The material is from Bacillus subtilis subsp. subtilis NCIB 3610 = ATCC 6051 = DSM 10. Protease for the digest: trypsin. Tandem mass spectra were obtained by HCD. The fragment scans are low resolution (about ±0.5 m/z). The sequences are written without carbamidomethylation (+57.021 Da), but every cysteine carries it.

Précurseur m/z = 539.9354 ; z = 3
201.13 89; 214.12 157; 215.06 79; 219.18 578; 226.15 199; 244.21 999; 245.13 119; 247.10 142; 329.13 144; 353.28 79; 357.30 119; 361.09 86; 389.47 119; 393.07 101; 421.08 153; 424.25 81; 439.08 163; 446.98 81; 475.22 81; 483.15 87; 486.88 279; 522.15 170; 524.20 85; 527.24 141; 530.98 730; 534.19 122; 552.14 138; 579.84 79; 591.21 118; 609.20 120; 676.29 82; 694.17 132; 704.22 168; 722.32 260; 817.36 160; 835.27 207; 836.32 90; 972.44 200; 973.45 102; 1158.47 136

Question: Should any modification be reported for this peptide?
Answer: No, none to report.

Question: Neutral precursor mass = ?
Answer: In daltons, 1616.784, from (m/z − 1.00728) × 3.

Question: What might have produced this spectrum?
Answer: {"FVNVDAPETYHTPK": "99%"}

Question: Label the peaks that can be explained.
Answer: 219.18 is a2, 226.15 is y2-18, 244.21 is y2, 247.10 is b2, 361.09 is b3, 486.88 is y8(2+), 522.15 is y9(2+), 534.19 is parent-18(3+), 579.84 is y10(2+), 972.44 is y8, 1158.47 is y10

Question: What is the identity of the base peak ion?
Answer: m/z 244.21 is identified as y2, representing the last 2 residues (PK), charge 1+.

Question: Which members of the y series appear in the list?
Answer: y2, y8, y9 and y10.

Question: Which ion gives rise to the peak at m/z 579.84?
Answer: It is y10(2+) at m/z 579.84: the last 10 residues (DAPETYHTPK), charge 2+.

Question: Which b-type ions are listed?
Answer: b2 and b3.